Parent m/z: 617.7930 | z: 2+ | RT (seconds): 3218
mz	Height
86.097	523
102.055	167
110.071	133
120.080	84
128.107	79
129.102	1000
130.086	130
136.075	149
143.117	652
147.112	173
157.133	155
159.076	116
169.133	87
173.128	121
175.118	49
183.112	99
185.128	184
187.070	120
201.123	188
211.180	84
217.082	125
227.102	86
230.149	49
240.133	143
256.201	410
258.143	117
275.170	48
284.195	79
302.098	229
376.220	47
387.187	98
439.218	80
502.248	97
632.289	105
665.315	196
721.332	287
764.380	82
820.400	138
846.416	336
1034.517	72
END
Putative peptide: GEDLVSEETAGK
Probability: 0.99
Elemental formula: C50H83N13O23
Precursor error: -0.8 ppm
Intensity explained: 43%
Backbone bonds with an ion: 7 of 11
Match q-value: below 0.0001
Protein: ARMC4 (MEDL_50782, A0A8S3U380)
Assigned peaks:
y1-H2O: 129.102
Imm-L/I: 86.097
y7: 721.332
b3: 302.098
y1: 147.112
Imm-E: 102.055
y8: 820.400
y1-NH3: 130.086
b2: 187.070
y3-NH3: 258.143
a2: 159.076
y3: 275.170
y4: 376.220

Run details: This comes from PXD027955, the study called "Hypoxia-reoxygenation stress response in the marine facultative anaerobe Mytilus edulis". Sample: Mytilus edulis. Experimental condition: material: digestive gland mitochondria; extract: phosphoprotein enrichment; treatment: hypoxia-reoxygenation (10 min anoxia, 15 min reoxygenation). Enzyme: trypsin. Instrument used: Q Exactive.